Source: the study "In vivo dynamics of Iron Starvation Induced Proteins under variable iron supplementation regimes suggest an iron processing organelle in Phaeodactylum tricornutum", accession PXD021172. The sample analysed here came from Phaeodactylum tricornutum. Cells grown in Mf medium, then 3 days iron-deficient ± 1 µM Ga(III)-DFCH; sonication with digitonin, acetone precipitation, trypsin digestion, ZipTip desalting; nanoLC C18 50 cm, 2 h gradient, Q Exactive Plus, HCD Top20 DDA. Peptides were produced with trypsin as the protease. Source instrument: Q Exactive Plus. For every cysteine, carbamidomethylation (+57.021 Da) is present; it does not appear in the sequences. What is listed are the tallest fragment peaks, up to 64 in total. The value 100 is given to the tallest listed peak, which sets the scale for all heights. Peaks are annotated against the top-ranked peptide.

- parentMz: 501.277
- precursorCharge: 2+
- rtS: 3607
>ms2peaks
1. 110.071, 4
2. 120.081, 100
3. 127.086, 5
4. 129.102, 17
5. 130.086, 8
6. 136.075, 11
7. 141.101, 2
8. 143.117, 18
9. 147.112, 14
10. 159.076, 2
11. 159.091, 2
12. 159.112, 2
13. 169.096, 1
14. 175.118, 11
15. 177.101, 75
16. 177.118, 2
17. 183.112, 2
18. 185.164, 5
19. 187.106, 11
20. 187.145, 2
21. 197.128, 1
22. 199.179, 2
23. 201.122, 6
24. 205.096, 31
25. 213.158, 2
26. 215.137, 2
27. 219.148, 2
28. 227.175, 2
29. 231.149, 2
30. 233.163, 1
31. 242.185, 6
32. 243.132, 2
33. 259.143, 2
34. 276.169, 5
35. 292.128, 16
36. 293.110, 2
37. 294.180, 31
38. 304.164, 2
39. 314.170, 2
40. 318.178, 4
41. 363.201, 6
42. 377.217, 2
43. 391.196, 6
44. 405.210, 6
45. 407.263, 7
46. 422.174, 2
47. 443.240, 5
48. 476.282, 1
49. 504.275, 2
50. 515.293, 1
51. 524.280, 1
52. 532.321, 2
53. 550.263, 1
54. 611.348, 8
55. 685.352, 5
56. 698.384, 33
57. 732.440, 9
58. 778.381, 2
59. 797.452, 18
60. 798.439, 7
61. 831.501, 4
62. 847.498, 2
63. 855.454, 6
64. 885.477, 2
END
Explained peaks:
- immonium F, 120.081
- y1-18, 129.102
- y1-17, 130.086
- y1, 147.112
- VS-28 internal, 159.112
- VS-18 internal, 169.096
- a2, 177.101
- VS internal, 187.106
- b2, 205.096
- a3, 276.169
- SGF internal, 292.128
- y2, 294.180
- b3, 304.164
- GFI internal, 318.178
- a4, 363.201
- b4, 391.196
- SGFI internal, 405.210
- y3, 407.263
- y5, 611.348
- y6, 698.384
- y7, 797.452
Candidate sequences: {"GFVSGFIFK": "99%"}
Modifications: none
Chemical formula: C51H72N10O11
Intensity explained: 73%
Cleavages seen: 6 of 8
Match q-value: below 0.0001
Protein match: Uncharacterized protein (PHATRDRAFT_42897, B7FPY6)
Location: 371-379
Taxon: Phaeodactylum tricornutum
Neutral mass: 1000.539 Da
Residues the ladder does not order: G1-F2, G5-F6